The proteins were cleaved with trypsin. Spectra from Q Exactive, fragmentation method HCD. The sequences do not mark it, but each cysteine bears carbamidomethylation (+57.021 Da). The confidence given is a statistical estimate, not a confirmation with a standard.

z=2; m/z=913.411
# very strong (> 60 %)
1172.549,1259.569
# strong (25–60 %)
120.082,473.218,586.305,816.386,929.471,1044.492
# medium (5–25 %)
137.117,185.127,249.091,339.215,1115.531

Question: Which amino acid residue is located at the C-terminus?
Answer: That is arginine (R).

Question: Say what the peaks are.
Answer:
185.127	y1
473.218	y3
586.305	y4
816.386	y6
929.471	y7
1044.492	y8
1115.531	y9
1172.549	y10
1259.569	y11
249.091	b2
120.082	immonium F

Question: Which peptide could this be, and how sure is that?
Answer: M(+15.99)TNGFSGADLTEICQR(+10.01), 99%